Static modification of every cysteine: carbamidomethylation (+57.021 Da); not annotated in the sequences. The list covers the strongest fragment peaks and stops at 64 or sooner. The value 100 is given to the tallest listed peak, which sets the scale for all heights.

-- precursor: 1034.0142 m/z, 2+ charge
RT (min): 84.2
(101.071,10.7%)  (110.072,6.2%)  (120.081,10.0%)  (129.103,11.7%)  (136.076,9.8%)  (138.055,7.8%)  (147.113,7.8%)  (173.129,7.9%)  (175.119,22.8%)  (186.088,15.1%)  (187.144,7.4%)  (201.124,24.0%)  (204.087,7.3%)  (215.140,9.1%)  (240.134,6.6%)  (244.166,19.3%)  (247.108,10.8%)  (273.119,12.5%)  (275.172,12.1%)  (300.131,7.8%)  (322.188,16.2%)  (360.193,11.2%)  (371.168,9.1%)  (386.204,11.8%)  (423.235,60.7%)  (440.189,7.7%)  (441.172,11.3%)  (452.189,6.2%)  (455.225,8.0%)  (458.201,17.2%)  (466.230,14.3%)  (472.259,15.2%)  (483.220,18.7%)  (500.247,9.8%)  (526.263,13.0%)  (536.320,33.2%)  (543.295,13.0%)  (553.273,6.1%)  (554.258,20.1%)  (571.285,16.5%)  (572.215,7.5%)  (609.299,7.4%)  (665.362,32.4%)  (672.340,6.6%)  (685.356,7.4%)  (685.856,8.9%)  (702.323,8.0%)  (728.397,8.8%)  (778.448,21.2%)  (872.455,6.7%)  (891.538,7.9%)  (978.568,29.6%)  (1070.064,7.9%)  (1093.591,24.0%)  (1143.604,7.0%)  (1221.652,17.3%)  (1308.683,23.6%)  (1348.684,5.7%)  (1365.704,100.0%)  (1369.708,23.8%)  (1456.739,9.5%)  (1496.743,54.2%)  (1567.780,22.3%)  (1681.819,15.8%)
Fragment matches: 175.119 y1+ | 322.188 y2+ | 423.235 y3+ | 536.320 y4+ | 665.362 y5+ | 778.448 y6+ | 891.538 y7+ | 978.568 y8+ | 1093.591 y9+ | 1221.652 y10+ | 1308.683 y11+ | 1365.704 y12+ | 1496.743 y13+ | 1567.780 y14+ | 1681.819 y15+ | 201.124 b2+ | 386.204 b4+ | 500.247 b5+ | 571.285 b6+ | 702.323 b7+ | 1348.684 y12-NH3+ | 240.134 b3-H2O+ | 483.220 b5-NH3+ | 553.273 b6-H2O+ | 554.258 b6-NH3+ | 173.129 a2+ | 186.088 GQ internal | 187.144 IT-CO internal | 215.140 IT internal | 273.119 SGQ internal | 300.131 GQN internal | 371.168 GQNA internal | 101.071 imm(Q) | 120.081 imm(F)
Sequence: LSGQNAMGSQDSLLEITFR - confident, 99%
PTMs: none
Precursor mass error: +1.7 ppm
Explained intensity: 69%
Protein match: Carboxyl-terminal PDZ ligand of neuronal nitric oxide synthase protein (NOS1AP, O75052)
Residues: 363-381
Taxon: Homo sapiens
Neutral mass: 2066.014 Da

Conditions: Sample species: Homo sapiens. Conditions of this sample: material: kidney tissue; method: LC-MS/MS, Q Exactive HF. Digestion was done with trypsin. Fragmentation technique: HCD.